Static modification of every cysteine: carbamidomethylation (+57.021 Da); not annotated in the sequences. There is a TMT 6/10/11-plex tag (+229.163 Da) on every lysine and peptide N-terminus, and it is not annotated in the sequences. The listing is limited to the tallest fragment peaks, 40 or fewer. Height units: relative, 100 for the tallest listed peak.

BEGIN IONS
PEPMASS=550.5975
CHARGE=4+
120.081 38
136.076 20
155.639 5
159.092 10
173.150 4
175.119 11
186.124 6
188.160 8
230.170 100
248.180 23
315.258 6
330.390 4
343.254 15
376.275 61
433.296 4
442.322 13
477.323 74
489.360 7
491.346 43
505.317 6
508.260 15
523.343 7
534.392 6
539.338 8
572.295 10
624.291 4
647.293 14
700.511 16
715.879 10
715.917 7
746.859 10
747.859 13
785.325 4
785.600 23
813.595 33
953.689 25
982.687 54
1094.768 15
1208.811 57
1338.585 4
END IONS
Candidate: LKIPAINVNDSVTK 99%
Modifications: only the fixed ones | Molecular formula: C91[13C]12H178N21[15N]3O27 | Explained intensity: 56% | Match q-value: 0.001 | Measured neutral mass: 2198.361 Da | Order not fixed by the main ion series: P4-A5, V8-V12
Peak annotations: whole tag at 230.170; a1 at 315.258; b1 at 343.254; y1 at 376.275; y2 at 477.323; b5 2+ at 491.346; b2 at 700.511; a3 at 785.600; b3 at 813.595; b6 at 1094.768; b7 at 1208.811

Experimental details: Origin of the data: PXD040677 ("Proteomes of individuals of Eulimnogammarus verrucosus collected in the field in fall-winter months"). The sample: organism: Eulimnogammarus verrucosus; material: whole body; setting: lake littoral, field collected. The digestion used trypsin. Instrument | Q Exactive HF. Peaks come from MaxQuant's processed lists, in which most multiply charged fragments are given as 1+.